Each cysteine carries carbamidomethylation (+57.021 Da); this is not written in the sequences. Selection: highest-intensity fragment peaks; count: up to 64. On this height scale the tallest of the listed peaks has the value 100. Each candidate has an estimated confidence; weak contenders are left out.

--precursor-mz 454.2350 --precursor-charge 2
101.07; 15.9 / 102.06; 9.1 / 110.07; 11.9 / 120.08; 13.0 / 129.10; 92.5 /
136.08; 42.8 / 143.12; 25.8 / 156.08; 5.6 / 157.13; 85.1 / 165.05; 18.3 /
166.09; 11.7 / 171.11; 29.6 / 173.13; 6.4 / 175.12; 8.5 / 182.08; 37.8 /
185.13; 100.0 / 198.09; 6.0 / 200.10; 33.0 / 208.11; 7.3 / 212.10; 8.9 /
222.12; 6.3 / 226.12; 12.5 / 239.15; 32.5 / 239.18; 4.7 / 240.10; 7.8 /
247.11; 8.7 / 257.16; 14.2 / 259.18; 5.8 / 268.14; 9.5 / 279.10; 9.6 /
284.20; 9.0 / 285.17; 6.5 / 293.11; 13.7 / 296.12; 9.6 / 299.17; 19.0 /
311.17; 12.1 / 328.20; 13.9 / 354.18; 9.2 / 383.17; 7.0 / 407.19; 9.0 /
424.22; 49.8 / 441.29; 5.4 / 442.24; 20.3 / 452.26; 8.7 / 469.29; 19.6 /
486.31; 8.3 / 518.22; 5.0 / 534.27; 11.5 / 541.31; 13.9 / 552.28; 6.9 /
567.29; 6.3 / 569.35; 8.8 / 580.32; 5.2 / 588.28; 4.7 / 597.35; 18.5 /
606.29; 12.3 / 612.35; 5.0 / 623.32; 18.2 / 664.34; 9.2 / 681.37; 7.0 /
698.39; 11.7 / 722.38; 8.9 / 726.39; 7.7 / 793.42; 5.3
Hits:
#1 QRLAQEY (fairly high, 95%)
Precursor error: -0.5 ppm
Intensity explained: 22%
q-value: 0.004
Organism: Caenorhabditis elegans
Annotation: [(101.07, "a1"), (102.06, "immonium E"), (136.08, "immonium Y"), (182.08, "y1"), (268.14, "b2-NH3"), (285.17, "b2"), (293.11, "y2-H2O"), (299.17, "b5++"), (441.29, "a4"), (452.26, "b4-NH3"), (469.29, "b4"), (569.35, "a5"), (580.32, "b5-NH3"), (597.35, "b5"), (698.39, "a6"), (726.39, "b6")]

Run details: This one is from Caenorhabditis elegans. The sample: strain: syp-4::ha(ie29); gfp::cosa-1(meIs8); genotype: HA-tagged SYP-4, GFP-tagged COSA-1; material: meiotic nuclei from germline; time: young adult (48 hours after L1); medium: peptone-enriched nematode growth medium with E. coli OP50; treatment: bait: anti-HA antibody (SYP-4::HA); extract: anti-HA immunoprecipitation, in-gel digestion. The digesting enzyme was chymotrypsin.